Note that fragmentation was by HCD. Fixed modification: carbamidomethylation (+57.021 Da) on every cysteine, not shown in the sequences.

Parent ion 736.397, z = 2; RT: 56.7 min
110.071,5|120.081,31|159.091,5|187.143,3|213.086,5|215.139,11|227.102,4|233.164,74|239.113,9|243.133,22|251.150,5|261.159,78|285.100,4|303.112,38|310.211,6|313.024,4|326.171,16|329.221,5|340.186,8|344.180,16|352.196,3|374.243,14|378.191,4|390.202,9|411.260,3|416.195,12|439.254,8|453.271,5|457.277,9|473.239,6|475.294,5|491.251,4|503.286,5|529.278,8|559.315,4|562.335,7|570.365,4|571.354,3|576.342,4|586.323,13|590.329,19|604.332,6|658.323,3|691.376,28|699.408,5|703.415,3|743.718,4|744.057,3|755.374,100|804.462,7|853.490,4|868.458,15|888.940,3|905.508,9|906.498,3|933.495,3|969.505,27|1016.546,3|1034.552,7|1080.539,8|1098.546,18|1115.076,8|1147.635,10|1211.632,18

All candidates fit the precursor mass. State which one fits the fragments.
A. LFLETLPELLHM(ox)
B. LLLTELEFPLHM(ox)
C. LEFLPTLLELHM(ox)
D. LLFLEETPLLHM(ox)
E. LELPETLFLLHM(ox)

A

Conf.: 99%
Peaks accounted for:
303.112	y2 +HM(ox)
416.195	y3 +L
529.278	y4 +L
658.323	y5 +E
755.374	y6 +P
378.191	y6(2+)
868.458	y7 +L
969.505	y8 +T
1098.546	y9 +E
1211.632	y10 +L
261.159	b2 +LF
374.243	b3 +L
503.286	b4 +E
604.332	b5 +T
239.113	y2-CH4SO
285.100	y2-H2O
352.196	y3-CH4SO
691.376	y6-CH4SO
804.462	y7-CH4SO
905.508	y8-CH4SO
1034.552	y9-CH4SO
1080.539	y9-H2O
1147.635	y10-CH4SO
586.323	b5-H2O
699.408	b6-H2O
233.164	a2
475.294	a4
576.342	a5
187.143	int. TL-CO
215.139	int. TL
227.102	int. PE
243.133	int. LE
251.150	int. LH
326.171	int. LET-H2O
340.186	int. LPE
344.180	int. LET
390.202	int. FLE
453.271	int. LPEL
491.251	int. FLET
590.329	int. PELLH
110.071	imm H
120.081	imm F